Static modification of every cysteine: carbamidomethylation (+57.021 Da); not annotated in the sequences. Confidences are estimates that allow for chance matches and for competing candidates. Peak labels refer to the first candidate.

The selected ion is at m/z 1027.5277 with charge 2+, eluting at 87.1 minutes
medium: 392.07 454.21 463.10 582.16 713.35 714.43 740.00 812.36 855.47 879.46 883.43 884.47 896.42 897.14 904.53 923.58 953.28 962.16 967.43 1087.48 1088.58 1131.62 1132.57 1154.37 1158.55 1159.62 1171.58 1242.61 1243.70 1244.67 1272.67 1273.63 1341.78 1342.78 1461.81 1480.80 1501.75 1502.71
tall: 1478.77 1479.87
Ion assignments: y(7) (904.53), y(9) +NI (1131.62), y(12) +PHI (1478.77), y(12)++ (740.00), b(3) +NNY (392.07), b(4) +A (463.10), b(8) (923.58), y(12)-NH3 (1461.81), y(12) isotope (1479.87)
Match: NNYAIPHININNLEWTK
Confidence in the match: probable, 90%
Could also be: none
Theoretical neutral mass: 2053.0381 Da
Backbone bonds with an ion: 5 of 16
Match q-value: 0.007

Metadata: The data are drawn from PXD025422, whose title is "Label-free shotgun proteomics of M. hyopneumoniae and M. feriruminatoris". Organisms in this study: Mesomycoplasma hyopneumoniae 232 and Mycoplasma feriruminatoris. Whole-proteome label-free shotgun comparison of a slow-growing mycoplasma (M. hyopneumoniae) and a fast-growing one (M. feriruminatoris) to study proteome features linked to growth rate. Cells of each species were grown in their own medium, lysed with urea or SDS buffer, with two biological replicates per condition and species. Washed cell pellets lysed in urea or SDS (FASP) buffer, reduced, alkylated, digested with Lys-C then trypsin, C18 desalted; nanoLC C18 120 min gradient on LTQ-Orbitrap Velos Pro, positive DDA top-20 CID. Experimental condition: strain: 232; material: cells; medium: Hayflick medium without glucose with 0.5% sodium pyruvate; time: 48 h growth. Digestion of the proteins employed trypsin. The fragmentation method was CID, and the measurements were made on LTQ Orbitrap Velos. Fragment tolerance: 0.5 m/z.